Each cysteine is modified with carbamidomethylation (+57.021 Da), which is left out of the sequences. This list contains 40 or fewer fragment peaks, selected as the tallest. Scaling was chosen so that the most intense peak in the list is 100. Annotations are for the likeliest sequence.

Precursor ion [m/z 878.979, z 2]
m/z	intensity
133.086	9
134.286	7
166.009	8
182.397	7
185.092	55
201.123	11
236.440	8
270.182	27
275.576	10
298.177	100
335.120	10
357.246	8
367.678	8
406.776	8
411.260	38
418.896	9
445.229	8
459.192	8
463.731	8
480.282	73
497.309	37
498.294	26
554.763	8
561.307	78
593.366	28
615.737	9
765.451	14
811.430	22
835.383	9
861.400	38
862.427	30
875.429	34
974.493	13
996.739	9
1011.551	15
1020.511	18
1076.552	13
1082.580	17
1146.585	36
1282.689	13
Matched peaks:
185.092: b2+
201.123: y2-NH3+
270.182: a3+
298.177: b3+
411.260: b4+
459.192: internal DPM(ox)V
480.282: b5-H2O+
497.309: y5-CH4SO+
498.294: b5+
561.307: y5+
593.366: b6-H2O+
765.451: b8-H2O+
811.430: y8-CH4SO+
875.429: y8+
974.493: y9+
1011.551: y10-CH4SO+
1082.580: y11-CH4SO+
1146.585: y11+
Likeliest peptide: (+26)-TGIISIATVAQDPM(ox)VAK (85%)
Monoisotopic mass: 1755.9441 Da | Backbone bonds with an ion: 8 of 16 | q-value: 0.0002 | Precursor neutral mass: 1755.943 Da | Order not fixed by the main ion series: T1-G2, A7-T8, A10-D12, P13-K17

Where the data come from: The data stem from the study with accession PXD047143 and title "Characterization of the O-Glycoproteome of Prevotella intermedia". The biological source of the sample is Prevotella intermedia ATCC 25611 = DSM 20706. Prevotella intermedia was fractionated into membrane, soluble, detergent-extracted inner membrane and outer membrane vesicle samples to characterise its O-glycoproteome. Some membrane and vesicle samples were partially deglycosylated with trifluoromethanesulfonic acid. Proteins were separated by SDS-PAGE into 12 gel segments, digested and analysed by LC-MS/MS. Conditions of this sample: strain: ATCC 25611. Digested with trypsin. Instrument: Orbitrap Fusion Lumos.